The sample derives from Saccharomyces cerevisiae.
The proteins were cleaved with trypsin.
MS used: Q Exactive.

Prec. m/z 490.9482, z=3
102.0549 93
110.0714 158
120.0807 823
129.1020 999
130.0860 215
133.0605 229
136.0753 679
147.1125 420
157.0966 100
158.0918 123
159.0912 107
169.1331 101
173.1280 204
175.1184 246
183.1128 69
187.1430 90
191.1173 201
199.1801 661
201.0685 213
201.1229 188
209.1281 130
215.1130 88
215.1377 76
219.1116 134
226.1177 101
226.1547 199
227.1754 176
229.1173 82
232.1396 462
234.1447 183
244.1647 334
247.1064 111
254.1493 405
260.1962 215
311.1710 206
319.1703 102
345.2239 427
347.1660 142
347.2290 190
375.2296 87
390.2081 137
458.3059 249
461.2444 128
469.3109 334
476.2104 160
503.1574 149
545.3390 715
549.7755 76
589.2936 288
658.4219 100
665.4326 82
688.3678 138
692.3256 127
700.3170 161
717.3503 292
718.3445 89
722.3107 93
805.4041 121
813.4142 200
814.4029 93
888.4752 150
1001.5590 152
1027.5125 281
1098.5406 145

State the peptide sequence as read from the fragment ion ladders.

The precursor's neutral mass is 1469.823 Da, given m/z 490.9482 and charge 3+.

Series: y; read from: C-terminus; start: water plus a proton (19.018):
y1 175.1184: +156.1006 = R
y2 232.1396: +57.0212 = G
y3 345.2239: +113.0843 = L/I
y4 458.3059: +113.0820 = L/I
y5 545.3390: +87.0331 = S
y6 658.4219: +113.0829 = L/I
y8 888.4752: +230.0533 = tentatively D + D
y9 1001.5590: +113.0838 = L/I
From the end of the y ladder to the whole peptide (MH+): 469.27 = a gap, not read here

Together the steps give [469.27]L[230.0533]LSLLGR, with each open stretch written as its mass. I and L are not distinguished.

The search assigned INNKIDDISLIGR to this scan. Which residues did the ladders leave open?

The gap of 469.27 is INNK, calculated 469.265.
The gap of 230.0533 is DD, calculated 230.054.
Calculated mass 1469.820 Da; observed 1469.823 Da.

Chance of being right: 0.99
Peak assignments: 158.0918 -> y1-NH3, 175.1184 -> y1, 215.1130 -> y2-NH3, 232.1396 -> y2, 345.2239 -> y3, 458.3059 -> y4, 545.3390 -> y5, 658.4219 -> y6, 813.4142 -> b7, 888.4752 -> y8, 1001.5590 -> y9